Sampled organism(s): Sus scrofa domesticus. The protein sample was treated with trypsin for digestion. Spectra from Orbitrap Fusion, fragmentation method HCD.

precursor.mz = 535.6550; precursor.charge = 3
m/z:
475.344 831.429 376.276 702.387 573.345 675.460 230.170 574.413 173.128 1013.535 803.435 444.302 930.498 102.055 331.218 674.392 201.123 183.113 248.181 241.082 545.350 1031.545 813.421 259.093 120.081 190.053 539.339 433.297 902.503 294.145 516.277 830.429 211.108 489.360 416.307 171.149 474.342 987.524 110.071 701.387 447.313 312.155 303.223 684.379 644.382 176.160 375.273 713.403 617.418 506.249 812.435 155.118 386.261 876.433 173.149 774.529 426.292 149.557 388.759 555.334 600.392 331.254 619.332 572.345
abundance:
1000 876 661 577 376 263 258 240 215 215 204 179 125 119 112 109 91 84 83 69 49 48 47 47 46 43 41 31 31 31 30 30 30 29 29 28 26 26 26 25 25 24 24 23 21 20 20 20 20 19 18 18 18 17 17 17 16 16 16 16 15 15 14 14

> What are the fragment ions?
475.344 -> y2 | 831.429 -> b5 | 376.276 -> y1 | 702.387 -> b4 | 573.345 -> b3 | 675.460 -> y4 | 230.170 -> cleaved tag | 574.413 -> y3 | 173.128 -> internal-VT-CO | 1013.535 -> b7-H2O | 803.435 -> a5 | 444.302 -> b2 | 930.498 -> b6 | 102.055 -> Imm-E | 331.218 -> b1 | 674.392 -> a4 | 201.123 -> internal-VT | 183.113 -> internal-VT-H2O | 241.082 -> internal-EE-H2O | 545.350 -> a3 | 1031.545 -> b7 | 813.421 -> b5-H2O | 259.093 -> internal-EE | 902.503 -> a6 | 416.307 -> a2 | 303.223 -> a1 | 684.379 -> b4-H2O | 774.529 -> y5 | 426.292 -> b2-H2O | 555.334 -> b3-H2O

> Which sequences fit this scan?
(+229.16)-TLEEEVTVVK(+229.16)
Reliability: 99%
Next best: -

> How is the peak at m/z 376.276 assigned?
m/z 376.276 corresponds to y1, i.e. the last residue (K), charge 1+.

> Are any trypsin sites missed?
There are none.